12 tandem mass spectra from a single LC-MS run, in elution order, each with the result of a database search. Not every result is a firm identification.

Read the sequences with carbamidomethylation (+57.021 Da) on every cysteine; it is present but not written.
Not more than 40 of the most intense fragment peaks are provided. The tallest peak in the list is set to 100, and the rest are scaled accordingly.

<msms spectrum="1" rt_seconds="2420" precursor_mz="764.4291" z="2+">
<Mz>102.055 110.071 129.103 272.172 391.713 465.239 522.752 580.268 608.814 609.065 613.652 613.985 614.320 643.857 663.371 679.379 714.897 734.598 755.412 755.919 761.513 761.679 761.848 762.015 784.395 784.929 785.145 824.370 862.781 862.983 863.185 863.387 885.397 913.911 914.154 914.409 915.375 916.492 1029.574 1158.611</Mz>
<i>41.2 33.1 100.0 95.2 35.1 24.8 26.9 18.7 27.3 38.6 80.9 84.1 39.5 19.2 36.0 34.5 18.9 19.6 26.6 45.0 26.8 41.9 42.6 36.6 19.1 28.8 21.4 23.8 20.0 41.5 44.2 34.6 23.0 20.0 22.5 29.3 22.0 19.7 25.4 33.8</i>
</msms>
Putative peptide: VAAKELEQLNREK
Estimated probability: 99%
PTMs: none; Intensity explained: 24%; Backbone bonds with an ion: 6 of 12; Neutral mass: 1526.844 Da
Interpreted peaks: Imm-E = 102.055 | y1-18 = 129.103 | y10(2+) = 643.857 | y11(2+) = 679.379 | y12(2+) = 714.897 | precursor-17(2+) = 755.919 | y7 = 916.492 | y8 = 1029.574 | y9 = 1158.611

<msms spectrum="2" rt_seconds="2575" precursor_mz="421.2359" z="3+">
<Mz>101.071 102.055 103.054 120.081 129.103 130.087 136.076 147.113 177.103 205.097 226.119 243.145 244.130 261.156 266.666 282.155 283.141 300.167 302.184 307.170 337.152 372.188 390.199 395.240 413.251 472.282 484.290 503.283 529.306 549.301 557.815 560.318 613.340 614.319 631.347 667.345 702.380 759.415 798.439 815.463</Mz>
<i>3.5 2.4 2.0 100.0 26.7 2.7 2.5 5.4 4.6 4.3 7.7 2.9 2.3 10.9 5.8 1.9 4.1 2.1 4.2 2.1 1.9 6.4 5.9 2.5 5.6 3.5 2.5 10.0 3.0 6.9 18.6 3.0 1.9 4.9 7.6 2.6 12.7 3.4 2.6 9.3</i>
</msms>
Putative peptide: FGNKLAQIENK
Estimated probability: 99%
PTMs: none; Intensity explained: 84%; Backbone bonds with an ion: 9 of 10; Neutral mass: 1260.686 Da
Interpreted peaks: Imm-Q = 101.071 | Imm-E = 102.055 | Imm-F = 120.081 | y1-18 = 129.103 | y1-17 = 130.087 | y1 = 147.113 | a2 = 177.103 | b2 = 205.097 | y2-18 = 243.145 | y2-17 = 244.130 | y2 = 261.156 | int. GNK = 300.167 | y3-18 = 372.188 | y3 = 390.199 | int. GNKL = 413.251 | y8(2+) = 472.282 | y4 = 503.283 | y9(2+) = 529.306 | y10(2+) = 557.815 | b5 = 560.318 | b6-18 = 613.340 | precursor(2+) = 631.347 | y6 = 702.380 | b7 = 759.415 | y7-17 = 798.439 | y7 = 815.463

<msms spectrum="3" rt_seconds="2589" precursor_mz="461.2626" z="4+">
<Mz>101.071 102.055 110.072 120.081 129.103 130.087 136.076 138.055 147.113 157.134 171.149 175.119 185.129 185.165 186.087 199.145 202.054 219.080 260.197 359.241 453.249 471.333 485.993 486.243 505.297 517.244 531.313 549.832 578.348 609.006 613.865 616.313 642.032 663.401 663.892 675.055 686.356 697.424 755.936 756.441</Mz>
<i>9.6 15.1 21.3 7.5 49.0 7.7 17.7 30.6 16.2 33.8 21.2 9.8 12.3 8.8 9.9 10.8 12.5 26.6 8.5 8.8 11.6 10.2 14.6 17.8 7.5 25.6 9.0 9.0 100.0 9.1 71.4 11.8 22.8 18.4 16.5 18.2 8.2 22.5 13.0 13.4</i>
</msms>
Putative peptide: AM[Oxidation]IGQVAGGGRTEKPLLK
Estimated probability: 90%
PTMs: oxidation on M2; Intensity explained: 54%; Backbone bonds with an ion: 8 of 17; Neutral mass: 1841.021 Da
Interpreted peaks: Imm-Q = 101.071 | Imm-E = 102.055 | y1-18 = 129.103 | y1-17 = 130.087 | y1 = 147.113 | int. GQ = 186.087 | b2 = 219.080 | y2 = 260.197 | b5-64 = 453.249 | b5 = 517.244 | y10(2+) = 549.832 | y11(2+) = 578.348 | y12(2+) = 613.865 | b6 = 616.313 | y13(2+) = 663.401 | y15(2+) = 755.936 | y15(2+) M+1 = 756.441

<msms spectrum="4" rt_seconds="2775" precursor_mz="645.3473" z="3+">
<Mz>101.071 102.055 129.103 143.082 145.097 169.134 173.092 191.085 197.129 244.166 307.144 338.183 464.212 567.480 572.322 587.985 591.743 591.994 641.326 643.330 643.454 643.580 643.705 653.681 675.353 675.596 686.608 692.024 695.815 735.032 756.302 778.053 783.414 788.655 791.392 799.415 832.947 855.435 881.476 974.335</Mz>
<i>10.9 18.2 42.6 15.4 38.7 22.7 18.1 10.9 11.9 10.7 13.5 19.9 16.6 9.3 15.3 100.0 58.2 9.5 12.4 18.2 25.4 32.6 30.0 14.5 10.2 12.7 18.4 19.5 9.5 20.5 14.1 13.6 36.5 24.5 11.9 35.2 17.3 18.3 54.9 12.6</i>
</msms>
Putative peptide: TAPVAEKAKDYTLQAAEK
Estimated probability: 60%
Neutral mass: 1933.020 Da
Interpreted peaks: Imm-Q = 101.071 | Imm-E = 102.055 | y1-18 = 129.103 | a2 = 145.097 | b2 = 173.092 | y16(3+) = 587.985 | y14(2+) = 783.414 | y15(2+) = 832.947 | y16(2+) = 881.476

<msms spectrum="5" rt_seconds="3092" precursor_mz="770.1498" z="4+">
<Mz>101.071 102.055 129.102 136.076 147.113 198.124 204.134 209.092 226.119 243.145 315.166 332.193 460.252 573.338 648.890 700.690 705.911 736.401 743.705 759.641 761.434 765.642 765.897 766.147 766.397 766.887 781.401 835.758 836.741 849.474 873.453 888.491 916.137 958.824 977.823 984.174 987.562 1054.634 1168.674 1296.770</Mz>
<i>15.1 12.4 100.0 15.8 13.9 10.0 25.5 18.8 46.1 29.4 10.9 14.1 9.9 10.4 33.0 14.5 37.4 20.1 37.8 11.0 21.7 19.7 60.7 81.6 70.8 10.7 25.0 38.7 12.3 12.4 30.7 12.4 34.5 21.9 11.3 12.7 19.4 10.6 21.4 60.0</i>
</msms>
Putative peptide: CTLNRNALRRPSYTNGPQEIYIQQGK
Estimated probability: 90%
PTMs: only the fixed ones; Intensity explained: 66%; Backbone bonds with an ion: 8 of 25; Neutral mass: 3076.570 Da
Interpreted peaks: Imm-Q = 101.071 | Imm-E = 102.055 | y1-18 = 129.102 | Imm-Y = 136.076 | y1 = 147.113 | y2 = 204.134 | y3-17 = 315.166 | y3 = 332.193 | y4 = 460.252 | y5 = 573.338 | b18(3+) = 700.690 | y6 = 736.401 | b19(3+) = 743.705 | precursor-18(4+) = 765.642 | precursor-17(4+) = 765.897 | precursor-17(4+) M+1 = 766.147 | precursor-17(4+) M+2 = 766.397 | b20(3+) = 781.401 | b21(3+) = 835.758 | y7 = 849.474 | b22(3+) = 873.453 | b23(3+) = 916.137 | b24(3+) = 958.824 | b25(3+) = 977.823

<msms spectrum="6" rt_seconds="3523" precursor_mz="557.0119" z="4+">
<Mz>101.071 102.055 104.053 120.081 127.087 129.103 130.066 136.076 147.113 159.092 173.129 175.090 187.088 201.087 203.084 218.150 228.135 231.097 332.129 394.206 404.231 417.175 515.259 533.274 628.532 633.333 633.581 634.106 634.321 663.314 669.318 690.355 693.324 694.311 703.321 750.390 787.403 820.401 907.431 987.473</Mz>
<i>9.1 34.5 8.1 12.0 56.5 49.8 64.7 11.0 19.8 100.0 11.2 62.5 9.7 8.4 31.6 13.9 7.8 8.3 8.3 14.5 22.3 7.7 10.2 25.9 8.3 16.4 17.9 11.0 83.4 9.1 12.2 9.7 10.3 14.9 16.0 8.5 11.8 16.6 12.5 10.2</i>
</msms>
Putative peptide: AMETGKDGKEAAESWTEWAK
Estimated probability: 90%
PTMs: none; Intensity explained: 63%; Backbone bonds with an ion: 9 of 19; Neutral mass: 2224.018 Da
Interpreted peaks: Imm-E = 102.055 | Imm-M = 104.053 | y1-18 = 129.103 | y1 = 147.113 | Imm-W = 159.092 | a2 = 175.090 | int. EA = 201.087 | b2 = 203.084 | y2 = 218.150 | int. ET = 231.097 | b3 = 332.129 | y3 = 404.231 | int. WTE = 417.175 | y4-18 = 515.259 | y4 = 533.274 | y5 = 634.321 | b14-18(2+) = 694.311 | b14(2+) = 703.321 | y6 = 820.401 | y7 = 907.431

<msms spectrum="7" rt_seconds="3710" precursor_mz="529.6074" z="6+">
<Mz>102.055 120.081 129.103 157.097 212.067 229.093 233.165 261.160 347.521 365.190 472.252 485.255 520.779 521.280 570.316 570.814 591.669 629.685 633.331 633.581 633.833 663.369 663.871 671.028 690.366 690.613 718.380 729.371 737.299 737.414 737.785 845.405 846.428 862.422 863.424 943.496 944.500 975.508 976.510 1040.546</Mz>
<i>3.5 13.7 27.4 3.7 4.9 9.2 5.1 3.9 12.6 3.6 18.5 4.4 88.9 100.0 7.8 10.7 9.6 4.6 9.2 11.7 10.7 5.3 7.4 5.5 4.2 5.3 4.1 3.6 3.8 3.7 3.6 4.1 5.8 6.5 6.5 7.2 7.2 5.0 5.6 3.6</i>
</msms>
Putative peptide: KAFELEKEVDPSYHVLMIWQVHQMSK
Estimated probability: 60%
Neutral mass: 3171.601 Da
Interpreted peaks: Imm-E = 102.055 | Imm-F = 120.081 | y1-18 = 129.103 | y3 = 365.190 | b6 = 718.380 | y6 = 729.371 | b16(2+) = 943.496 | b8 = 975.508 | b8 M+1 = 976.510

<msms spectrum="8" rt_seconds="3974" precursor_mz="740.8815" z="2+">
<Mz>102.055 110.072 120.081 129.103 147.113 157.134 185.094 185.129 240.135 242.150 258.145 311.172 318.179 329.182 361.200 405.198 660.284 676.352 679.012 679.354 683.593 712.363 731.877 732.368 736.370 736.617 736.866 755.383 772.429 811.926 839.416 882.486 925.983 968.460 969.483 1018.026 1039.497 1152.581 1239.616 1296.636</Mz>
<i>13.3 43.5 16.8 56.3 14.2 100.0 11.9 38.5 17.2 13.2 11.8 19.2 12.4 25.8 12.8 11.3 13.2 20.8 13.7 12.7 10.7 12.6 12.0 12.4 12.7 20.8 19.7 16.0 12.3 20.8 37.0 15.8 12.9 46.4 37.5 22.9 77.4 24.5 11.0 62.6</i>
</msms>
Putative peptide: AIGSLAEYTAVEEK
Estimated probability: 99%
PTMs: none; Intensity explained: 62%; Backbone bonds with an ion: 9 of 13; Neutral mass: 1479.748 Da
Interpreted peaks: Imm-E = 102.055 | y1-18 = 129.103 | y1 = 147.113 | a2 = 157.134 | b2 = 185.129 | b3 = 242.150 | y2-18 = 258.145 | b4-18 = 311.172 | b4 = 329.182 | y3 = 405.198 | y6 = 676.352 | precursor-18(2+) = 731.877 | precursor-17(2+) = 732.368 | y7 = 839.416 | y8 = 968.460 | y9 = 1039.497 | y10 = 1152.581 | y11 = 1239.616 | y12 = 1296.636

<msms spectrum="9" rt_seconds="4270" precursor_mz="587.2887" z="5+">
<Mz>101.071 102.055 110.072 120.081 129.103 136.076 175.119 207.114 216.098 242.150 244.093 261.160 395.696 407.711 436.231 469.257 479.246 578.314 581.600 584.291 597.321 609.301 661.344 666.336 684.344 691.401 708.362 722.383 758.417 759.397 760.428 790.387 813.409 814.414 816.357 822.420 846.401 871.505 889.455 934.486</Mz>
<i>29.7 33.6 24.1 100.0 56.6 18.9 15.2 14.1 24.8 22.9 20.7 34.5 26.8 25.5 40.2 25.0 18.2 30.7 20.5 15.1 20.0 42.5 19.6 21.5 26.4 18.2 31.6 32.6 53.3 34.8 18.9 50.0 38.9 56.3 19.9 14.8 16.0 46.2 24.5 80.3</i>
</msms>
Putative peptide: HFLAQSFNTNEDIAEKLQSPDDERK
Estimated probability: 90%
PTMs: none; Intensity explained: 35%; Backbone bonds with an ion: 6 of 24; Neutral mass: 2931.407 Da
Interpreted peaks: Imm-Q = 101.071 | Imm-E = 102.055 | Imm-H = 110.072 | Imm-F = 120.081 | y1-18 = 129.103 | b4 = 469.257 | b5 = 597.321 | b6-18 = 666.336 | b6 = 684.344 | y12(2+) = 708.362 | b7-18 = 813.409 | y14(2+) = 822.420 | y7 = 846.401
Likely interfering peptide: HQGLPQEVLNENLLR/3 at m/z 587.32, with y1 = 175.119 | b4 = 436.231 | b6 = 661.344 | y6 = 758.417 | b7 = 790.387 | y7 = 871.505 | b8 = 889.455

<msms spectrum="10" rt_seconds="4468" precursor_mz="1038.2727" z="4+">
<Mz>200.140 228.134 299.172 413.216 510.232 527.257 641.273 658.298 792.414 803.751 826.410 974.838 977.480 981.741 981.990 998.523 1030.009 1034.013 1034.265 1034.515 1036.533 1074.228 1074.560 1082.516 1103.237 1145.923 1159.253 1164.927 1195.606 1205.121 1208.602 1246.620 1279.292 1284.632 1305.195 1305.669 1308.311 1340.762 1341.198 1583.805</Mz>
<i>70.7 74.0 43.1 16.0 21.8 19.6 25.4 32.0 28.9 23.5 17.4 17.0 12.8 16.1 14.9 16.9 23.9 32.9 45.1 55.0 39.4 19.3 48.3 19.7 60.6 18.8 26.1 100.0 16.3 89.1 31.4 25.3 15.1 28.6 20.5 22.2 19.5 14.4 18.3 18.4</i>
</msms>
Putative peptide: NLANNMGQSLNAGNAASLPGKCGVNIPYKISTSTNCATIK
Estimated probability: 90%
PTMs: only the fixed ones; Intensity explained: 88%; Backbone bonds with an ion: 16 of 39; Neutral mass: 4149.062 Da
Interpreted peaks: a2 = 200.140 | b2 = 228.134 | b3 = 299.172 | b4 = 413.216 | b5-17 = 510.232 | b5 = 527.257 | b6-17 = 641.273 | b6 = 658.298 | y14(2+) = 792.414 | y22(3+) = 803.751 | y28(3+) = 974.838 | y9-18 = 977.480 | y29(3+) = 998.523 | precursor-17(4+) = 1034.013 | precursor-17(4+) M+1 = 1034.265 | precursor-17(4+) M+2 = 1034.515 | y30(3+) = 1036.533 | y31(3+) = 1074.228 | y31(3+) M+1 = 1074.560 | y10 = 1082.516 | y32(3+) = 1103.237 | y33(3+) = 1145.923 | y34(3+) = 1164.927 | y11 = 1195.606 | y22(2+) = 1205.121 | y35(3+) = 1208.602 | y36(3+) = 1246.620 | y37(3+) = 1284.632 | y24(2+) = 1305.195 | y12-18 = 1305.669 | y38(3+) = 1308.311 | y14 = 1583.805

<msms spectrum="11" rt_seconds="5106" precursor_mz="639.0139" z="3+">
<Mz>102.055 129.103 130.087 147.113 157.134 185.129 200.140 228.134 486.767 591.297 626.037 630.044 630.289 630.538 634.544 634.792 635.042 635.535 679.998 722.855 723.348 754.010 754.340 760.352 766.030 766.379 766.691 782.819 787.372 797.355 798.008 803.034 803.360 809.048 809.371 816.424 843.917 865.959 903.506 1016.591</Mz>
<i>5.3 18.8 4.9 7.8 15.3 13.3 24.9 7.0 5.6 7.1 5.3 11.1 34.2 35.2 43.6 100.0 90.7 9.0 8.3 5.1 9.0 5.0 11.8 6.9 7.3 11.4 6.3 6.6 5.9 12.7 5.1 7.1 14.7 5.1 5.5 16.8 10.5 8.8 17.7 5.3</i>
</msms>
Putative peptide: ALVTDADNVIPKAVDAFR
Estimated probability: 60%
Neutral mass: 1914.020 Da
Interpreted peaks: a2 = 157.134 | b2 = 185.129 | y15(2+) = 816.424 | y16(2+) = 865.959 | y8 = 903.506 | y9 = 1016.591

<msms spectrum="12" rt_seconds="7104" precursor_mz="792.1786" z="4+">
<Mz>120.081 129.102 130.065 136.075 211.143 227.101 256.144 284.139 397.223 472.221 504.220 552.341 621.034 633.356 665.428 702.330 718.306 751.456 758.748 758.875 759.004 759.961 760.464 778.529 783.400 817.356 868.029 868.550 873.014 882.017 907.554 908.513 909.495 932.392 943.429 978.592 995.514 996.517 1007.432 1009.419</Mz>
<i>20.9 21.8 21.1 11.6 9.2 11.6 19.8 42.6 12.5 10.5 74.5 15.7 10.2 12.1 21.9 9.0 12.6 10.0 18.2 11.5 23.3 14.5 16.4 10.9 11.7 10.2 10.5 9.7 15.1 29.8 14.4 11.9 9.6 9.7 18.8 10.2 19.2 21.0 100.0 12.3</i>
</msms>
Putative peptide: IPIEVLLEATKPTLPFPWLPETDM[Oxidation]KVDG
Estimated probability: 90%
PTMs: oxidation on M24; Intensity explained: 62%; Backbone bonds with an ion: 8 of 27; Neutral mass: 3164.685 Da
Interpreted peaks: Imm-F = 120.081 | b2 = 211.143 | int. PE = 227.101 | int. PW-28 = 256.144 | int. PW = 284.139 | int. PWL = 397.223 | y9-64(2+) = 472.221 | y9(2+) = 504.220 | b5 = 552.341 | b6 = 665.428 | y12(2+) = 702.330 | int. PETDM[Oxidation]K = 718.306 | b14-17(2+) = 751.456 | b14(2+) = 759.961 | b14(2+) M+1 = 760.464 | b16-18(2+) = 873.014 | b16(2+) = 882.017 | b8 = 907.554 | b9 = 978.592 | y9 = 1007.432

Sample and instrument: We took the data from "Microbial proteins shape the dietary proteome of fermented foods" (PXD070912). Protease used: trypsin. The spectra come from Orbitrap Exploris 480, and fragmentation was by HCD.